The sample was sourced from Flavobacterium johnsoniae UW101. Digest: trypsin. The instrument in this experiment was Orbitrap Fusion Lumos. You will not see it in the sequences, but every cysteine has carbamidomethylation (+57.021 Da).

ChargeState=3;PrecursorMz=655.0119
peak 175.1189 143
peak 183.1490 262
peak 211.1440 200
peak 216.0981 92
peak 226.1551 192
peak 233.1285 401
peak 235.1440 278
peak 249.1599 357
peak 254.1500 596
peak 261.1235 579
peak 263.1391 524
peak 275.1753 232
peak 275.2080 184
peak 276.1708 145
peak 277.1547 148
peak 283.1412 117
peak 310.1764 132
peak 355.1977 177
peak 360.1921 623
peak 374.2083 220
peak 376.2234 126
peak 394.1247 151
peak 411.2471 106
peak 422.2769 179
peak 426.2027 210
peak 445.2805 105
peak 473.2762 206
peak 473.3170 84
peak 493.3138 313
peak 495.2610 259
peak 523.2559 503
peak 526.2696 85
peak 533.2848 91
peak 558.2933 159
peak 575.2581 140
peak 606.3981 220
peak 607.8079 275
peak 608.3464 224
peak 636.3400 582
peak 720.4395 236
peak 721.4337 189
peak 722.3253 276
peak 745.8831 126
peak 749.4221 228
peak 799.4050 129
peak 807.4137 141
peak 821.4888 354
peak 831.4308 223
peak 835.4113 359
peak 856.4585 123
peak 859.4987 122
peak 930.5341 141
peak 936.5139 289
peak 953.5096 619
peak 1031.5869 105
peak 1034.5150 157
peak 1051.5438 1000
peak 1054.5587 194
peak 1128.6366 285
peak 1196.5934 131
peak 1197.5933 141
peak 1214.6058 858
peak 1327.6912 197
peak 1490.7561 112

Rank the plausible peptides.
1. LPYVYIYN(deam)DTNLAFKK	0.98

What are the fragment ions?
y9 1051.54, y10 1214.61, PYV internal 360.19, b5 636.34, PY internal 261.12, YV internal 263.14, PYVY internal 523.26, PY-CO internal 233.13, YI-CO internal 249.16, y7 821.49, y4 493.31, y8 936.51, YV-CO internal 235.14, y10++ 607.81, a2 183.15, y6 720.44, b6 749.42, a5 608.35, b3 374.21, y5 606.40, YVY internal 426.20, b4 473.28, b2 211.14, y11 1327.69, a6 721.43, y2 275.21, y3 422.28, y9-NH3 1034.52, YN(deam)D internal 394.12, YI internal 277.15, FK internal 276.17, y10-H2O isotope 1197.59, y10-H2O 1196.59, PYVYIY internal 799.41, VYI internal 376.22, y12++ 745.88, y12 1490.76, y7++ 411.25, a4 445.28, TN internal 216.10, y9++ 526.27